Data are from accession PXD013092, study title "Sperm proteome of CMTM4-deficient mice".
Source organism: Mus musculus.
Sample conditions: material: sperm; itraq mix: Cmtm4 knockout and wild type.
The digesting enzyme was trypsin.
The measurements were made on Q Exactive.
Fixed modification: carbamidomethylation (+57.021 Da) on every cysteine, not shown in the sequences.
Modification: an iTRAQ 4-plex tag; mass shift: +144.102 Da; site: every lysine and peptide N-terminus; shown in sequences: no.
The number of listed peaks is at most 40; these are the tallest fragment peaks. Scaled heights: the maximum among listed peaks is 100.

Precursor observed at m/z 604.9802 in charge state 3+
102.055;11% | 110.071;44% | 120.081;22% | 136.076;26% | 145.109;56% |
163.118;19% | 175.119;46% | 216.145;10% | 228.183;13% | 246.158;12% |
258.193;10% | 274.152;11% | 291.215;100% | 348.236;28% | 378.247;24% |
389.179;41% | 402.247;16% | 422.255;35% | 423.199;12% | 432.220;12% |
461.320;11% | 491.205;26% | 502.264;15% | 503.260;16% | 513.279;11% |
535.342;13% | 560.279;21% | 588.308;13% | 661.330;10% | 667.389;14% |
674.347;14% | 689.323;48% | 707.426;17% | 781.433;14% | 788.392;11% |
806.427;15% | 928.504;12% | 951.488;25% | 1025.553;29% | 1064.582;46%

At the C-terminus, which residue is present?
Arginine, symbol R.

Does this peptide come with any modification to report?
No, there is none to report.

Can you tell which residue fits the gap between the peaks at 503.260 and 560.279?
That is a gap of 57.019, so it matches glycine (G) (residue mass 57.021).

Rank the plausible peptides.
ASEAGEVPFNHEILR (confidence 0.99)

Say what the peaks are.
145.109 [tag ion], 689.323 [b6], 175.119 [y1], 110.071 [immonium H], 1025.553 [y8], 120.081 [immonium F], 560.279 [b5], 503.260 [b4], 781.433 [y6], 667.389 [y5], 432.220 [b3], 928.504 [y7], 513.279 [y8++], 102.055 [immonium E], 788.392 [b7], 216.145 [b1], 661.330 [a6]

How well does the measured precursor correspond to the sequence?
The m/z calculates to 604.9835, so the error is -5.5 ppm.

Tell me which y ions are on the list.
y1, y5, y6, y7 and y8.

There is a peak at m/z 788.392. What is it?
For m/z 788.392, the assignment is b7: the first 7 residues (ASEAGEV), charge 1+.

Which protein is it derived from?
COP9 signalosome complex subunit 6 (Cops6, O88545), residues 241 to 255.